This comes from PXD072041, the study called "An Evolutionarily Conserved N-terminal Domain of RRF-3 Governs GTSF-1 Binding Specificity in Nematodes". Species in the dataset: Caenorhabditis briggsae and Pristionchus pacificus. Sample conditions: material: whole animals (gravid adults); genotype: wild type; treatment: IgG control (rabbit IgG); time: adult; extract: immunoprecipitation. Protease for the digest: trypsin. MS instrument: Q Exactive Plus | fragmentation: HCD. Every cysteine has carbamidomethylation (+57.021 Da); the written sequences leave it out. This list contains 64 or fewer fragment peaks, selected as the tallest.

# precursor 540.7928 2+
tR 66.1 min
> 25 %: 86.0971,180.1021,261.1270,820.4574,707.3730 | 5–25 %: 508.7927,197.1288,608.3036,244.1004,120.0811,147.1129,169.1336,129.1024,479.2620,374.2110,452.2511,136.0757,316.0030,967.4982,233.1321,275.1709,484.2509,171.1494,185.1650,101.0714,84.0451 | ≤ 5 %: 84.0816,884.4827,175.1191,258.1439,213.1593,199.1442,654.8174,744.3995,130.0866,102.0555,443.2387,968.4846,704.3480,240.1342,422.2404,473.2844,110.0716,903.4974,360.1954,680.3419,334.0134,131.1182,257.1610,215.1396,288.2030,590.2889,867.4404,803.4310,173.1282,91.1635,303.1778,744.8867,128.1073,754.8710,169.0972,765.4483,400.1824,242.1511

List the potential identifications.
LM[+15.9949]IVEGFQK (near certain, 99%)

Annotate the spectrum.
Imm-E-H2O (84.0451), Imm-K-NH3 (84.0816), Imm-L/I (86.0971), Imm-Q (101.0714), Imm-E (102.0555), Imm-F (120.0811), y1-H2O (129.1024), y1-NH3 (130.0866), y1 (147.1129), int. IV-CO (185.1650), b2-CH4SO (197.1288), int. IV (213.1593), a2 (233.1321), y4 2+ (240.1342), y2-H2O (257.1610), y2-NH3 (258.1439), b2 (261.1270), y2 (275.1709), int. M[+15.9949]IV (360.1954), b3 (374.2110), y3 (422.2404), y8-CH4SO 2+ (452.2511), b4 (473.2844), y4 (479.2620), y8 2+ (484.2509), prec-CH4SO 2+ (508.7927), y5-H2O (590.2889), y5 (608.3036), y6 (707.3730), y7-NH3 (803.4310), y7 (820.4574), y8-CH4SO (903.4974), y8 (967.4982)

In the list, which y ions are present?
y1, y2, y3, y4, y5, y6, y7 and y8.

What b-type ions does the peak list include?
b2, b3 and b4.